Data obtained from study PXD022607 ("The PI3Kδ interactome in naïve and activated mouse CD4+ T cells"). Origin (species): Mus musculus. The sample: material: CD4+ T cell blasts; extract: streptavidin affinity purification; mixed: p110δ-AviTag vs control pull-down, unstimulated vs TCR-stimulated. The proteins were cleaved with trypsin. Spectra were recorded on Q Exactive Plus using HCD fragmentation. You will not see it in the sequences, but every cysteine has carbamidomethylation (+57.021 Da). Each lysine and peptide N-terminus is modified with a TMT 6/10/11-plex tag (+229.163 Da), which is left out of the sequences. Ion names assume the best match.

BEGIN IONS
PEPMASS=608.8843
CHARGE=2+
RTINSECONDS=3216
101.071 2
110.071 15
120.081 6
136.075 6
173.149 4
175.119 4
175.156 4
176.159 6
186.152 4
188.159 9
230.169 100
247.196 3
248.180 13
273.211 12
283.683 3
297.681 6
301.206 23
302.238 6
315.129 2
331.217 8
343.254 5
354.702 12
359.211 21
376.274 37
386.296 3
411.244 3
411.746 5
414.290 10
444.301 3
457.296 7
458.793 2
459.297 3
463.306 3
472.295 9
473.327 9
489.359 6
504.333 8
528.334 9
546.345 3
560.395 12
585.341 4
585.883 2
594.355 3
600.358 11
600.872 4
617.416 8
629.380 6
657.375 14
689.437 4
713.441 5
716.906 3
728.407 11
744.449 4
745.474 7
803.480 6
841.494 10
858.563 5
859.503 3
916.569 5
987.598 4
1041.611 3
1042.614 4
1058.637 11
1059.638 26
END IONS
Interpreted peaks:
  230.169 tag ion
  273.211 a1
  301.206 b1
  315.129 int. NEA
  376.274 y1
  386.296 a2
  414.290 b2
  489.359 y2
  528.334 b3
  560.395 y3
  629.380 a4
  657.375 b4
  689.437 y4
  728.407 b5
  803.480 y5
  841.494 b6
  916.569 y6
Candidate sequences:
* ALNEALK	secure
Mods: only the fixed ones; Precursor mass error: -4.3 ppm; Share of listed intensity explained: 48%; Bond coverage: 6 of 6; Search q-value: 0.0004; Observed mass: 1215.754 Da